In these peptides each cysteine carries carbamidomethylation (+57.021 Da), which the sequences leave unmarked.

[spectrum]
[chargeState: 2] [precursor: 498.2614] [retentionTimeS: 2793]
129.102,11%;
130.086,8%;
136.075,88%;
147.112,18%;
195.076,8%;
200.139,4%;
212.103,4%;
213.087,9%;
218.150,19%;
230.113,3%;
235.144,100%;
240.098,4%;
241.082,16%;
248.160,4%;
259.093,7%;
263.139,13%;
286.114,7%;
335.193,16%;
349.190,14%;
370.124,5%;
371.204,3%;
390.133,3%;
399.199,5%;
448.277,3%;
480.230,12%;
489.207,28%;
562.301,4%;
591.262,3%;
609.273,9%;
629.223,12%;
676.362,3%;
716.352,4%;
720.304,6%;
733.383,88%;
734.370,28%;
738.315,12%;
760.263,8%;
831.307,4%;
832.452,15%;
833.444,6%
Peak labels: 129.102 -> y1-H2O; 130.086 -> y1-NH3; 136.075 -> imm Y; 147.112 -> y1; 235.144 -> a2; 248.160 -> y2; 263.139 -> b2; 286.114 -> int. GNN; 335.193 -> y3; 399.199 -> int. GNNI; 448.277 -> y4; 676.362 -> y6; 716.352 -> y7-NH3; 733.383 -> y7; 832.452 -> y8
Rank 1: YVGNNISTK
Probability correct: 0.99
Modified residues: none; Molecular formula: C43H70N12O15; Calculated monoisotopic mass: 994.5084 Da; Precursor error: -0.1 ppm; Explained intensity: 62%; Cleavages seen: 7 of 8; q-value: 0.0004; Species: Homo sapiens; Precursor neutral mass: 994.508 Da; Stretches of unproven order: none
Looks chimeric with: QEEEMMAK, charge 2, m/z 498.21; its peaks: 218.150 -> y2; 349.190 -> y3; 480.230 -> y4; 609.273 -> y5; 738.315 -> y6

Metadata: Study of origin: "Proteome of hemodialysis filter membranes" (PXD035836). Sample species: Homo sapiens. Conditions of this sample: material: hemodialysis membrane eluate; clinical group: end stage renal disease; treatment: hemodialysis; extract: chaotropic buffer elution; method: Orbitrap Fusion Lumos. Proteolysis: trypsin. Note that fragmentation was by HCD.